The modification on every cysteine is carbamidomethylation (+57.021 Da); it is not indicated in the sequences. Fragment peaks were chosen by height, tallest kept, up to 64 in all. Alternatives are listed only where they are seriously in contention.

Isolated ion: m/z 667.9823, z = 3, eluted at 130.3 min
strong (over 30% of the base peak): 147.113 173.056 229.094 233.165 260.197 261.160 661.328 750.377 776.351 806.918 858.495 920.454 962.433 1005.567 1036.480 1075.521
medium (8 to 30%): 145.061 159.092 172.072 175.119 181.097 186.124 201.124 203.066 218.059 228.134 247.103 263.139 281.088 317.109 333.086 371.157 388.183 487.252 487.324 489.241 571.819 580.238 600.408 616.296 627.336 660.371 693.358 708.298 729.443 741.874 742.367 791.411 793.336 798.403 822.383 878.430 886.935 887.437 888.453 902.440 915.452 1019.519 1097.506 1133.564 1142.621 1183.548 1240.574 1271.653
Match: GDGCLNNEHFEELGGILK
ID confidence: 0.99
Modified residues: only the fixed ones; Calculated monoisotopic mass: 2000.9262 Da; Precursor error: -0.6 ppm; Bond coverage: 14 of 17; Stretches of unproven order: G1-D2, G14-I16
Assignments:
147.113	y1
260.197	y2
487.324	y5
600.408	y6
729.443	y7
858.495	y8
1005.567	y9
1142.621	y10
571.819	y10++
1271.653	y11
693.358	y12++
750.377	y13++
806.918	y14++
886.935	y15++
915.452	y16++
173.056	b2
627.336	y11-H2O++
798.403	y14-NH3++
878.430	y15-NH3++
145.061	a2
228.134	int. LGG
333.086	int. DGC
887.437	y15++ iso1

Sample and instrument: The sample under study is from Homo sapiens. Sample conditions: material: peripheral blood mononuclear cell nuclear extract; treatment: none (nuclear proteome); extract: nuclear extract, FASP digest; method: label-free, SAX fractionation; fraction: SAX pH 3. Peptides were fragmented with HCD.